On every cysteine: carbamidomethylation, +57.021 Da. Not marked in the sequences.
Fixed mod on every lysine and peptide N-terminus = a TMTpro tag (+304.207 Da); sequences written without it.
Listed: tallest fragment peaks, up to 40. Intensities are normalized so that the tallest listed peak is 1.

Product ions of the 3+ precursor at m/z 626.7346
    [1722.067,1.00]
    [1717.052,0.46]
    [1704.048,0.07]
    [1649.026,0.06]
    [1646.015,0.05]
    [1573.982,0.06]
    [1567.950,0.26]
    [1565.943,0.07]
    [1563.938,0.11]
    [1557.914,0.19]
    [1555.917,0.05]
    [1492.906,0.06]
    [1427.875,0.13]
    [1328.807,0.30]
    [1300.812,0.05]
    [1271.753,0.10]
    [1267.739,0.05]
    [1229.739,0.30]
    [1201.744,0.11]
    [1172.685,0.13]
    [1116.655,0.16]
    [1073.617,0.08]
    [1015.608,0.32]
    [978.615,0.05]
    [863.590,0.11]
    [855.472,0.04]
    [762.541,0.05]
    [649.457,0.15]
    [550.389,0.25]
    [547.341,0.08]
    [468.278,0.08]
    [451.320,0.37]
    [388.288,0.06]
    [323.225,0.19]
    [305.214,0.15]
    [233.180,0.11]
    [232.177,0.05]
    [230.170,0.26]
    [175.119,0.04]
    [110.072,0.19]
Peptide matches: {"YKDTLVVK": 0.99}
Precursor mass error: +0.6 ppm
Cleavages seen: 7 of 7
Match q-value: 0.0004
Protein: Titin (TTN, A0A9F5I8Y1)
Residues: 20761-20768
Species: Python bivittatus
Residues whose order the peaks leave open: none
Annotated peaks: 451.32 [y1], 1015.61 [b3], 1229.74 [b5], 1328.81 [b6], 550.39 [y2], 1116.66 [b4], 305.21 [whole tag], 649.46 [y3], 1427.88 [b7], 863.59 [y5], 1201.74 [a5], 468.28 [b1], 762.54 [y4], 978.62 [y6], 1300.81 [a6]

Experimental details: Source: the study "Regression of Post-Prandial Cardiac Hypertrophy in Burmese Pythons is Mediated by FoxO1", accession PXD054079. Derived from Python bivittatus. Conditions of this sample: material: heart ventricle tissue; mixed: pooled feeding timepoints (TMT multiplex). Digestion protease: trypsin. For these measurements the instrument was Q Exactive HF-X. Charge deconvolution was applied to those fragments whose charge was readable.